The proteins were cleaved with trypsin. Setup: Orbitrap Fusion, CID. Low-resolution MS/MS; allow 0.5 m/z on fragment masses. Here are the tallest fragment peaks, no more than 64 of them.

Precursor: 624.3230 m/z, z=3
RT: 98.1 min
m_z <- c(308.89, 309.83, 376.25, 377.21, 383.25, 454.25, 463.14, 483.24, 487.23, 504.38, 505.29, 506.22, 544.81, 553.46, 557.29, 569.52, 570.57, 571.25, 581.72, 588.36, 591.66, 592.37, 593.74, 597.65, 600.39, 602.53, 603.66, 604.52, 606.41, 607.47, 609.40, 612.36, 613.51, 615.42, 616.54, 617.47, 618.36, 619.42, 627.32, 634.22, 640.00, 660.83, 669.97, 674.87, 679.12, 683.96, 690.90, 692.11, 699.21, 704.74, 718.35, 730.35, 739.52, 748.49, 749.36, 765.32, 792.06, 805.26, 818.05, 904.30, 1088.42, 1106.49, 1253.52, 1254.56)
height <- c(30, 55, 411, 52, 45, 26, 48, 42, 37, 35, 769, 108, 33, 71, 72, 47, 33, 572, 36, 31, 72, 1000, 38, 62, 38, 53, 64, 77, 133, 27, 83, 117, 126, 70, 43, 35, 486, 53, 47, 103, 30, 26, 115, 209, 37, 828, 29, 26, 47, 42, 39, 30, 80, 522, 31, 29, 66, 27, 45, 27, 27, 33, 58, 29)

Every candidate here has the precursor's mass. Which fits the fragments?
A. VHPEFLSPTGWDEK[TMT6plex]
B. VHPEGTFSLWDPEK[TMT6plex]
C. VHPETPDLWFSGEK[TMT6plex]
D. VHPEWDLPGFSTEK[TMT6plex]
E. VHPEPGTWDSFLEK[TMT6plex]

VHPEPGTWDSFLEK[TMT6plex], option E. Matched b and y ions stand at 10 for A, 8 for B, 8 for C, 8 for D and 19 for E.

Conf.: 99%
Assigned peaks:
376.25,y1
505.29,y2
618.36,y3
765.32,y4
818.05,y12^2
463.14,b4
718.35,b7
904.30,b8
1106.49,b10
1253.52,b11
627.32,b11^2
683.96,b12^2
748.49,b13^2
674.87,b12-H2O^2
377.21,y1+i
506.22,y2+i
619.42,y3+i